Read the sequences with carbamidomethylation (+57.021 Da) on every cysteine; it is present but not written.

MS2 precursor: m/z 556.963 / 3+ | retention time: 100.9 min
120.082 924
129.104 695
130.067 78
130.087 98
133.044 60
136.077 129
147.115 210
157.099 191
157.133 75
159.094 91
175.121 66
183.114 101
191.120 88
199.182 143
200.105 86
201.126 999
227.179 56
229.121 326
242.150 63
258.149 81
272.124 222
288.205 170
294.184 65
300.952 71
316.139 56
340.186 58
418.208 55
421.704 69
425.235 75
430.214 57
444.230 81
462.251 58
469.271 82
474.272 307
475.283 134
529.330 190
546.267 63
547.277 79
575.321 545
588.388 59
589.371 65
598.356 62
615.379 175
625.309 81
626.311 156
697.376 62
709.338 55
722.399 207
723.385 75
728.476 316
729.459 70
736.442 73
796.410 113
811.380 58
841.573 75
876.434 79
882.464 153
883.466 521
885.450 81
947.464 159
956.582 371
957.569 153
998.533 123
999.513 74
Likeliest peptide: NPIHIWDAFTGELR (prob. 99%)
Modified residues: none
Share of listed intensity explained: 29%
Species: Homo sapiens
Precursor neutral mass: 1667.867 Da
Peptide ends: one end was not made by the enzyme
Residues the ladder does not order: N1-H4, W6-D7, F9-T10, G11-E12
Explained peaks:
immonium F: 120.082
b5+: 575.321
y4-NH3++: 229.121
y4+: 474.272
y6+: 722.399
y2+: 288.205
b8+: 947.464
immonium W: 159.094
b4-H2O+: 444.230
b7+: 876.434
y1+: 175.121
b4+: 462.251
b7-NH3++: 430.214

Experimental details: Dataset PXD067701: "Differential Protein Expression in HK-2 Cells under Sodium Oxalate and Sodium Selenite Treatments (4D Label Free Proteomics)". Sample: Homo sapiens. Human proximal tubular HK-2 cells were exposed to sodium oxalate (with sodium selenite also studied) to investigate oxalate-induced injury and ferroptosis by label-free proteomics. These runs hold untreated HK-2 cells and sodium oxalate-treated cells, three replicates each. Experimental condition: strain: HK-2; material: cells. Protein digestion was performed with trypsin. How were the spectra acquired? On Q Exactive, using HCD.